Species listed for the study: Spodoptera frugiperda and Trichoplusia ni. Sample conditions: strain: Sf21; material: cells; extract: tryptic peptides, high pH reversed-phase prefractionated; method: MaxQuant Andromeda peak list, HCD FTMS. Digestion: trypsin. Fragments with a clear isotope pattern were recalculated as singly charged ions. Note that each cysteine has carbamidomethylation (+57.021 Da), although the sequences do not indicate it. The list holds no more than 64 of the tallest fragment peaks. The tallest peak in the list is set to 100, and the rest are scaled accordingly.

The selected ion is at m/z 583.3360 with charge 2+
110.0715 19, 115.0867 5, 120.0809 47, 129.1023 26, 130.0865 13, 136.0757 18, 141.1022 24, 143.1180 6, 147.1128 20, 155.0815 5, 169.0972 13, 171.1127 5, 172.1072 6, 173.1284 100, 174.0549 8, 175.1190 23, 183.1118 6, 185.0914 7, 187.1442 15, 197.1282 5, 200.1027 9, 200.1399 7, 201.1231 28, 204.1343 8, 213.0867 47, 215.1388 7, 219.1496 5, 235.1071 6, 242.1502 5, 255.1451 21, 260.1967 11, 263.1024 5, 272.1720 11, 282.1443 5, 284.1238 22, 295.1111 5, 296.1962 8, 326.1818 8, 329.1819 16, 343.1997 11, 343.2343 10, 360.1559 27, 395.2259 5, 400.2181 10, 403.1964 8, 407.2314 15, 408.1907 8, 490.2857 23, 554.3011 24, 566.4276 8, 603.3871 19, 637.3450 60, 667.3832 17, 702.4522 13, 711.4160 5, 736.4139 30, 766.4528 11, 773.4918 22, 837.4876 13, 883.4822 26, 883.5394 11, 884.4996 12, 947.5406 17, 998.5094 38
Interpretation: SLQAVLFM[+15.9949]LK - firm
Mods: oxidation on M8
Chemical formula: C54H92N12O14S
Calculated monoisotopic mass: 1164.6577 Da
Precursor mass error: -0.2 ppm
Explained intensity: 40%
Bonds covered: 8 of 9
Observed mass: 1164.657 Da
Order not shown by the fragments: S1-L2
Fragment assignments: 120.0809 immonium F, 129.1023 y1-H2O, 130.0865 y1-NH3, 147.1128 y1, 173.1284 a2, 183.1118 b2-H2O, 201.1231 b2, 260.1967 y2, 329.1819 b3, 343.2343 y3-CH4SO, 400.2181 b4, 407.2314 y3, 554.3011 y4, 603.3871 y5-CH4SO, 667.3832 y5, 702.4522 y6-CH4SO, 766.4528 y6, 773.4918 y7-CH4SO, 837.4876 y7